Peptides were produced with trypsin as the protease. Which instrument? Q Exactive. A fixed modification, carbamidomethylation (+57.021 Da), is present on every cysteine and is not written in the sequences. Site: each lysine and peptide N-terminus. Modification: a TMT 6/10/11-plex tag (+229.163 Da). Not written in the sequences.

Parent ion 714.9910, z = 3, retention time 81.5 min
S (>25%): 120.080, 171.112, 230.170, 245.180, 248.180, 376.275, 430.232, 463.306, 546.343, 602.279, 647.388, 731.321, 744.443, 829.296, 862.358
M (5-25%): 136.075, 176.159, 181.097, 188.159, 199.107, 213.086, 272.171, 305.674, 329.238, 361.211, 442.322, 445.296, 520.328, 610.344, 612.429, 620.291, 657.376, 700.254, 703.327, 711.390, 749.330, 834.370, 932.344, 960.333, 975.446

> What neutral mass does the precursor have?
2141.951 Da, obtained as 3 × (m/z − 1.00728).

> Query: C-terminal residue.
K = lysine.

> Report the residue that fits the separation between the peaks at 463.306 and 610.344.
Spacing 147.038 -> methionine (M) with oxidation, residue mass 147.035.

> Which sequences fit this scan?
- MS[+79.9663]GDEMIFDPTM[+15.9949]SK 99%

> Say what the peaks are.
120.080 immonium F | 230.170 whole tag | 463.306 y2 | 376.275 y1 | 546.343 y3-CH4SO | 829.296 b5 | 744.443 y5-CH4SO | 731.321 b5-H3PO4 | 602.279 b4-H3PO4 | 647.388 y4-CH4SO | 862.358 b6-H3PO4 | 171.112 int(PT-CO) | 430.232 b2-H3PO4 | 960.333 b6 | 700.254 b4 | 610.344 y3 | 932.344 a6 | 361.211 b1 | 445.296 y2-H2O | 199.107 int(PT) | 975.446 b7-H3PO4 | 711.390 y4 | 213.086 int(DP) | 181.097 int(PT-H2O) | 305.674 y3++